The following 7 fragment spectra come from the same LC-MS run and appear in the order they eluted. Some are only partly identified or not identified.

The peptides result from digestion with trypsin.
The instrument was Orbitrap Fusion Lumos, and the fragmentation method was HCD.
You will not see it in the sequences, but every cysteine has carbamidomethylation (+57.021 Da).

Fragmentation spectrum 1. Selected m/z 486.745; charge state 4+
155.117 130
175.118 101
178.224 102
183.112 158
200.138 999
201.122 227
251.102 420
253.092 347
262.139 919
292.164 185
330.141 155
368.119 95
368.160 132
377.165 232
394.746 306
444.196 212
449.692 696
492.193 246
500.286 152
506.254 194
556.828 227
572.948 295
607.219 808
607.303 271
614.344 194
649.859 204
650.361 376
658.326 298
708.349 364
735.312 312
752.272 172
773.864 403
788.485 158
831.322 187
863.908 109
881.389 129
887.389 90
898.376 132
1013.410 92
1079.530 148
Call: NIGICAHVDAGKTTTTER
How sure: 90%
Annotated peaks: 175.118 = y1, 200.138 = a2, 506.254 = y4, 572.948 = y16^3, 607.303 = y5, 658.326 = y12^2, 708.349 = y6, 773.864 = y14^2, 1079.530 = y10

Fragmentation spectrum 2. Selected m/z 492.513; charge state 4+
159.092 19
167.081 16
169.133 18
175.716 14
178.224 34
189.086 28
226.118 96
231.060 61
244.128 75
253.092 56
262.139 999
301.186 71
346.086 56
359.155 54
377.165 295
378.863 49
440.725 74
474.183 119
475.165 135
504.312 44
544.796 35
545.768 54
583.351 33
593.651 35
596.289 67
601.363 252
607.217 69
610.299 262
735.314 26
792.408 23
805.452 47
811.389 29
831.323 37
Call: TSGGRHPVSPWGFPTKGAK
How sure: 90%
Annotated peaks: 159.092 = imm W, 189.086 = b2, 301.186 = y6^2, 504.312 = y5, 544.796 = y10^2, 583.351 = y6-H2O, 593.651 = y17^3, 596.289 = b6, 601.363 = y6, 610.299 = b12^2, 792.408 = b8, 805.452 = y8

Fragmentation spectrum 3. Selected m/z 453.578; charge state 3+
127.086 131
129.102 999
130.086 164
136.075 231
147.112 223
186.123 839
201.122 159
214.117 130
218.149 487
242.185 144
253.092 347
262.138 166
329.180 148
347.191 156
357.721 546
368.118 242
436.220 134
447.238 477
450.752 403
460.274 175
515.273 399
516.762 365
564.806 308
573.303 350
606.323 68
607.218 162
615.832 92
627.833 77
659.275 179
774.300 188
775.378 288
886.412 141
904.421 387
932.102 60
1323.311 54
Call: NVLKEGEEIEAK
How sure: 99%
Annotated peaks: 129.102 = y1-H2O, 130.086 = y1-NH3, 147.112 = y1, 186.123 = a2, 201.122 = y2-NH3, 214.117 = b2, 218.149 = y2, 242.185 = int LK, 329.180 = y3-H2O, 347.191 = y3, 460.274 = y4, 516.762 = y9^2, 573.303 = y10^2, 775.378 = y7, 886.412 = y8-H2O, 904.421 = y8

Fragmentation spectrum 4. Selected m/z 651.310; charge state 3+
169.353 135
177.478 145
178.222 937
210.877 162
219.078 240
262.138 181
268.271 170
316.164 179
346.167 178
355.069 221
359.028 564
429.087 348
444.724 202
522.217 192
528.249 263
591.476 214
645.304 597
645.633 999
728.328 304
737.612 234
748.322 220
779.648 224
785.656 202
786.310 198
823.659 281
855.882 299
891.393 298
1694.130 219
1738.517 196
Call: QLSKAEAEGFYAEHSER
How sure: 90%
Annotated peaks: 528.249 = y4, 645.304 = parent-H2O^3, 645.633 = parent-NH3^3, 728.328 = y6, 748.322 = y13^2, 855.882 = y15^2, 891.393 = y7

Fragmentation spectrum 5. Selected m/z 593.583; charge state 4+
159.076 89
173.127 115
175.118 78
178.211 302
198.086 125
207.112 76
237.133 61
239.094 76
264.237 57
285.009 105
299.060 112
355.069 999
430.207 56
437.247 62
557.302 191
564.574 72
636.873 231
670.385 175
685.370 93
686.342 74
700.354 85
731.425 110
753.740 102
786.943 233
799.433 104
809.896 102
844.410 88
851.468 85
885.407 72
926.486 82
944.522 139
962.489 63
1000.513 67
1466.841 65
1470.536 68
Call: IGRTEIEGSGVLSKEDIVEVLK
How sure: 90%
Annotated peaks: 557.302 = b5, 636.873 = y11^2, 670.385 = b6, 786.943 = y15^2, 799.433 = b7, 851.468 = y16^2, 944.522 = y8, 1000.513 = b10

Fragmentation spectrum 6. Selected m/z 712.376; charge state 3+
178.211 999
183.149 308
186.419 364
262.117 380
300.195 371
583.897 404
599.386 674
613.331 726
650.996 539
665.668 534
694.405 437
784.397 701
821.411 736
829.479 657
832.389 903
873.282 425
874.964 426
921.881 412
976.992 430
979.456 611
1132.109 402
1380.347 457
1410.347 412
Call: RFLDENGFLDVETPILTR
How sure: 60%
Annotated peaks: 300.195 = y5^2, 599.386 = y5, 829.479 = y7, 832.389 = b7, 979.456 = b8

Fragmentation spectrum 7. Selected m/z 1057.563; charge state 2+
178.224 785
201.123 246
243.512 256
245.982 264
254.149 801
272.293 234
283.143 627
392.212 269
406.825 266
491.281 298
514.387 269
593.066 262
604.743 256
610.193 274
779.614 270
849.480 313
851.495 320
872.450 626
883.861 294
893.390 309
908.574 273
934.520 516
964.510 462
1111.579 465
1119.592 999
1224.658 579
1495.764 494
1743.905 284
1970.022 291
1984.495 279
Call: GTLVTFGDVLFDFNKAELK
How sure: 90%
Annotated peaks: 254.149 = b3-H2O, 849.480 = y7, 872.450 = y15^2, 964.510 = y8, 1111.579 = y9, 1224.658 = y10, 1495.764 = y13, 1743.905 = y15